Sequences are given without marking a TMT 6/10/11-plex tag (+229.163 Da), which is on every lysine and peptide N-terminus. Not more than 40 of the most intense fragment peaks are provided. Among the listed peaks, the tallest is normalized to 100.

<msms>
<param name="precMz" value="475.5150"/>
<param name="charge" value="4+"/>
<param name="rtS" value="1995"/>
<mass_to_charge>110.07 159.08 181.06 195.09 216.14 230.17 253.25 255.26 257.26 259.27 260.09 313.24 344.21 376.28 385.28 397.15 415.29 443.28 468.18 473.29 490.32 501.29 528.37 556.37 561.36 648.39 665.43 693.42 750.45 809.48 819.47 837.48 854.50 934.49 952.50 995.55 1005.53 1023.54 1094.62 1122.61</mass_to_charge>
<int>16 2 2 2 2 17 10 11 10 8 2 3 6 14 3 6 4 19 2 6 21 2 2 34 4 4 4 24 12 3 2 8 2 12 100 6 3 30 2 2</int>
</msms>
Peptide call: NVIHGSDAVESANK (confident, 99%)
Precursor mass error: +2.4 ppm | Explained intensity: 87% | Bond coverage: 13 of 13 | Measured neutral mass: 1898.031 Da | Residues whose order the peaks leave open: none
Fragment ions:
110.07 → imm. H
159.08 → internal SA
195.09 → internal HG
230.17 → cleaved tag
260.09 → internal GSD
344.21 → b1
376.28 → y1
397.15 → internal HGSD
415.29 → a2
443.28 → b2
473.29 → y2-NH3
490.32 → y2
528.37 → a3
556.37 → b3
561.36 → y3
648.39 → y4
665.43 → a4
693.42 → b4
750.45 → b5
809.48 → a6
819.47 → b6-H2O
837.48 → b6
934.49 → b7-H2O
952.50 → b7
995.55 → a8
1005.53 → b8-H2O
1023.54 → b8
1094.62 → a9
1122.61 → b9

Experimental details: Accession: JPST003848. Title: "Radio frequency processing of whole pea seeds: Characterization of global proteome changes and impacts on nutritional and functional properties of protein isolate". Source species: Lathyrus oleraceus subsp. oleraceus. The sample: material: seed protein isolate. The proteins were cleaved with trypsin. Acquisition instrument: Q Exactive.